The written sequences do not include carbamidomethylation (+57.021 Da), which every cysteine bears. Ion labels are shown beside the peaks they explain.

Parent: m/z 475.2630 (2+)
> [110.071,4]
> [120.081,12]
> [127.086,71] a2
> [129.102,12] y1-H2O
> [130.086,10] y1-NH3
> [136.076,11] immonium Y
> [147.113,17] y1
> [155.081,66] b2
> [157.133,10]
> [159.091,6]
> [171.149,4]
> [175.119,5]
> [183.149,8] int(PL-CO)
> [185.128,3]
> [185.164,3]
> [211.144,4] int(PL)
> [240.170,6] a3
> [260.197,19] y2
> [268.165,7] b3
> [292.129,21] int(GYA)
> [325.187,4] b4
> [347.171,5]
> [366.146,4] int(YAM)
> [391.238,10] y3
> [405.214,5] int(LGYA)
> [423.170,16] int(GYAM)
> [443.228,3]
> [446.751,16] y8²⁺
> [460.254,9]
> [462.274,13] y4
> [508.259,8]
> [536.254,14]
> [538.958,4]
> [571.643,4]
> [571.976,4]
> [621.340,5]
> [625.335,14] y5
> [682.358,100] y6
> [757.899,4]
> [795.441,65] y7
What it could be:
#1 GPLGYAMIK (very high)
PTMs: none
Elemental formula: C44H72N10O11S
Theoretical neutral mass: 948.5103 Da
Mass error: +1.2 ppm
Backbone bonds with an ion: 8 of 8
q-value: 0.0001
Order not fixed by the main ion series: none

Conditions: The digestion used trypsin. Peptides were fragmented with HCD and the spectra were recorded on LTQ Orbitrap.